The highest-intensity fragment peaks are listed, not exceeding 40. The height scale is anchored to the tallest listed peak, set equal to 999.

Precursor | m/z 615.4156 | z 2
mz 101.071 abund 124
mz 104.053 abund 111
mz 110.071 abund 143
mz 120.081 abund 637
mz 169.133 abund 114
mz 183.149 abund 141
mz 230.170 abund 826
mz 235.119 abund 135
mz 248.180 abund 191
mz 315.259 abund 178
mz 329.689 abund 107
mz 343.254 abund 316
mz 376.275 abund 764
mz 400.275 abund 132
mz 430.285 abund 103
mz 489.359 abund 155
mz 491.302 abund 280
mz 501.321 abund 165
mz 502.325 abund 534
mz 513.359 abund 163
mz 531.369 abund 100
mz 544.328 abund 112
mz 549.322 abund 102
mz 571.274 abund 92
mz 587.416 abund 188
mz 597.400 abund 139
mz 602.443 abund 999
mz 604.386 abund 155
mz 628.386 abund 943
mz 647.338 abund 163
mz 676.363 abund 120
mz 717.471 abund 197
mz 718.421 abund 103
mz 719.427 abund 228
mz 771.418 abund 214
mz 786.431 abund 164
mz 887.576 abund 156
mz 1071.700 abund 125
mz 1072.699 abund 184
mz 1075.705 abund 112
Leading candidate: [TMT6plex]-IGLN[Deamidated]LIK[TMT6plex] 99%
Theoretical neutral mass: 1228.8161 Da
Precursor mass error: +0.5 ppm
Protein: DNA-binding protein (DQK91_06515, A0A6P1ZJR2)
Neutral mass: 1228.817 Da
Residues the ladder does not order: none
Peaks accounted for:
mz 101.071 abund 124 [n/a]
mz 104.053 abund 111 [n/a]
mz 110.071 abund 143 [n/a]
mz 120.081 abund 637 [n/a]
mz 169.133 abund 114 [n/a]
mz 183.149 abund 141 [n/a]
mz 230.170 abund 826 [whole tag]
mz 235.119 abund 135 [n/a]
mz 248.180 abund 191 [n/a]
mz 315.259 abund 178 [a1]
mz 329.689 abund 107 [n/a]
mz 343.254 abund 316 [b1]
mz 376.275 abund 764 [y1]
mz 400.275 abund 132 [b2]
mz 430.285 abund 103 [n/a]
mz 489.359 abund 155 [y2]
mz 491.302 abund 280 [n/a]
mz 501.321 abund 165 [n/a]
mz 502.325 abund 534 [n/a]
mz 513.359 abund 163 [b3]
mz 531.369 abund 100 [n/a]
mz 544.328 abund 112 [n/a]
mz 549.322 abund 102 [n/a]
mz 571.274 abund 92 [n/a]
mz 587.416 abund 188 [n/a]
mz 597.400 abund 139 [n/a]
mz 602.443 abund 999 [y3]
mz 604.386 abund 155 [n/a]
mz 628.386 abund 943 [b4]
mz 647.338 abund 163 [n/a]
mz 676.363 abund 120 [n/a]
mz 717.471 abund 197 [y4]
mz 718.421 abund 103 [n/a]
mz 719.427 abund 228 [n/a]
mz 771.418 abund 214 [n/a]
mz 786.431 abund 164 [n/a]
mz 887.576 abund 156 [y6]
mz 1071.700 abund 125 [n/a]
mz 1072.699 abund 184 [n/a]
mz 1075.705 abund 112 [n/a]

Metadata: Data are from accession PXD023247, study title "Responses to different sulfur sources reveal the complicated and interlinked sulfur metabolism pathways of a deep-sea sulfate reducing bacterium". The sample was prepared from Oceanidesulfovibrio marinus. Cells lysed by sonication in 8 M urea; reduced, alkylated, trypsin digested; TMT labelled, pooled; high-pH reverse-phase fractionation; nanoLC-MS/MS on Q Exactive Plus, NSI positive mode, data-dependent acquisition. Sample details: run type: fraction series; strain: CS1; material: cells. Proteins were subjected to digestion with trypsin. These are HCD spectra acquired on Q Exactive Plus.